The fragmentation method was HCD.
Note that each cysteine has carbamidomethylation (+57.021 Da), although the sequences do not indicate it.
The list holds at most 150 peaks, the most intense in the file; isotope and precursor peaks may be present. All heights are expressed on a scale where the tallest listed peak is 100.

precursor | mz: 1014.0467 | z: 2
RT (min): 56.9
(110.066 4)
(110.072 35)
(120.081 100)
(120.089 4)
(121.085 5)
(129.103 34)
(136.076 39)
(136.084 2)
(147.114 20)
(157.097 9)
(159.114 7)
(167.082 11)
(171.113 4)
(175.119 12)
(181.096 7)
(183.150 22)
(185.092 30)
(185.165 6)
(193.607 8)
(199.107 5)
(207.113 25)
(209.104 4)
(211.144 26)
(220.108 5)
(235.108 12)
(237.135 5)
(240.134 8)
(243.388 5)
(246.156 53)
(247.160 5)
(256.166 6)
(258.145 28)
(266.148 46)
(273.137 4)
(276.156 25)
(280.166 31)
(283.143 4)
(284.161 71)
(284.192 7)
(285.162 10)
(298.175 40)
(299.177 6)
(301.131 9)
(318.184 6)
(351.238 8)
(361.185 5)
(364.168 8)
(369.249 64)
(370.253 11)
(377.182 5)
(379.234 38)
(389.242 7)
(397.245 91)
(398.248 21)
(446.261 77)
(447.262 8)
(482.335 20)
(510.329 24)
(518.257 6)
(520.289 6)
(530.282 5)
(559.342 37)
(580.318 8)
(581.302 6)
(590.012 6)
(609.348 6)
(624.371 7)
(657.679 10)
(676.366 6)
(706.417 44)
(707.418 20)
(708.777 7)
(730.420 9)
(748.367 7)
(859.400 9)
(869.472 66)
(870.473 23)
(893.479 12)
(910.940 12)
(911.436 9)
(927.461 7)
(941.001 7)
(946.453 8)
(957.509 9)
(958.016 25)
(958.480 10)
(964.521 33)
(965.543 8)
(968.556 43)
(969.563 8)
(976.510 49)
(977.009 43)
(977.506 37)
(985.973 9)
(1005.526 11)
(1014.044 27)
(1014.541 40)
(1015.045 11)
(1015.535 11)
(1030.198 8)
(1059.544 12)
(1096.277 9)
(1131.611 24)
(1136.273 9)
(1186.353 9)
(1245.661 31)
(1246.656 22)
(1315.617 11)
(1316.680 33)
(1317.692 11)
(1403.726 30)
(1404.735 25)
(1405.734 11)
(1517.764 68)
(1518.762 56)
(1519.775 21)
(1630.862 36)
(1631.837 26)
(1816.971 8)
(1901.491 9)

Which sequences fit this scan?
IPSVINSANYVYFLGLEK (0.99)

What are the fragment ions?
immonium F: 120.081
immonium F M+1: 121.085
y_1-H2O: 129.103
immonium Y: 136.076
y_1: 147.114
PS-CO internal: 157.097
PS-H2O internal: 167.082
LG internal: 171.113
a_2: 183.150
PS internal: 185.092
b_2: 211.144
y_2-H2O: 258.145
PSV-H2O internal: 266.148
y_2: 276.156
b_3-H2O: 280.166
PSV internal: 284.161
PSV internal M+1: 285.162
b_3: 298.175
b_3 M+1: 299.177
FLG internal: 318.184
a_4: 369.249
a_4 M+1: 370.253
NYV internal: 377.182
b_4-H2O: 379.234
y_3: 389.242
b_4: 397.245
b_4 M+1: 398.248
y_4: 446.261
y_4 M+1: 447.262
a_5: 482.335
b_5: 510.329
y_5: 559.342
b_6: 624.371
y_6: 706.417
y_6 M+1: 707.418
y_7: 869.472
y_7 M+1: 870.473
y_17²⁺: 957.509
y_8: 968.556
y_8 M+1: 969.563
parent-NH3²⁺: 1005.526
parent²⁺: 1014.044
parent²⁺ M+1: 1014.541
parent²⁺ M+2: 1015.045
b_10: 1059.544
y_9: 1131.611
y_10: 1245.661
y_10 M+1: 1246.656
y_11: 1316.680
y_11 M+1: 1317.692
y_12: 1403.726
y_12 M+1: 1404.735
y_12 M+2: 1405.734
y_13: 1517.764
y_13 M+1: 1518.762
y_13 M+2: 1519.775
y_14: 1630.862
y_16: 1816.971

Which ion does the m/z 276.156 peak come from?
The peak at m/z 276.156 is the ion y_2, which here means the last 2 residues (EK), charge 1+.

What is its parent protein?
Geranylgeranyl pyrophosphate synthase (GGPS1, O95749), residues 85 to 102.

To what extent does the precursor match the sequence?
Computed m/z 1014.0460, giving +0.7 ppm error.

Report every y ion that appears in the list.
y1, y2, y3, y4, y5, y6, y7, y8, y9, y10, y11, y12, y13, y14, y16 and y17.